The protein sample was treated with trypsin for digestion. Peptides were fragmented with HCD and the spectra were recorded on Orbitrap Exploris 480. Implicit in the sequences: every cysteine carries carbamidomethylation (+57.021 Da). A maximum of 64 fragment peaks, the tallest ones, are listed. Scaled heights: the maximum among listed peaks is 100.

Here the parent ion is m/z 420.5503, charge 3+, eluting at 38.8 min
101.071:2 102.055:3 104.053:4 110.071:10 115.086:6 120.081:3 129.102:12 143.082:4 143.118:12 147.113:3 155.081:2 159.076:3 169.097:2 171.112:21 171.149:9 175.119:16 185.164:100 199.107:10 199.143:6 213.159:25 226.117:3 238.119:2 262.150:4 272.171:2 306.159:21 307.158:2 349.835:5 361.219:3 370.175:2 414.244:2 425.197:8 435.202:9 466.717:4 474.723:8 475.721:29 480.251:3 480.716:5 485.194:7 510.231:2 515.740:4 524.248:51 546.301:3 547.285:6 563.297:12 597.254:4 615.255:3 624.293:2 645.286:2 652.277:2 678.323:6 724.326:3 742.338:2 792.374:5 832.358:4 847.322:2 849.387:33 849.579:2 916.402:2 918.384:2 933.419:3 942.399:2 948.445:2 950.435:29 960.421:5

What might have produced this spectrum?
VIPTGNDKEMR
Estimated probability: 99%
Other candidates: none in contention

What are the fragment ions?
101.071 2 n/a
102.055 3 Imm-E
104.053 4 Imm-M
110.071 10 n/a
115.086 6 n/a
120.081 3 n/a
129.102 12 n/a
143.082 4 n/a
143.118 12 n/a
147.113 3 n/a
155.081 2 n/a
159.076 3 TG internal
169.097 2 n/a
171.112 21 PT-CO internal
171.149 9 n/a
175.119 16 y1
185.164 100 a2
199.107 10 PT internal
199.143 6 n/a
213.159 25 b2
226.117 3 n/a
238.119 2 n/a
262.150 4 n/a
272.171 2 n/a
306.159 21 y2
307.158 2 n/a
349.835 5 y9(3+)
361.219 3 n/a
370.175 2 n/a
414.244 2 n/a
425.197 8 y7(2+)
435.202 9 y3
466.717 4 y8-H2O(2+)
474.723 8 n/a
475.721 29 y8(2+)
480.251 3 n/a
480.716 5 n/a
485.194 7 n/a
510.231 2 n/a
515.740 4 n/a
524.248 51 y9(2+)
546.301 3 n/a
547.285 6 n/a
563.297 12 y4
597.254 4 n/a
615.255 3 n/a
624.293 2 n/a
645.286 2 n/a
652.277 2 n/a
678.323 6 y5
724.326 3 n/a
742.338 2 n/a
792.374 5 n/a
832.358 4 y7-NH3
847.322 2 n/a
849.387 33 y7
849.579 2 n/a
916.402 2 n/a
918.384 2 n/a
933.419 3 n/a
942.399 2 n/a
948.445 2 n/a
950.435 29 y8
960.421 5 n/a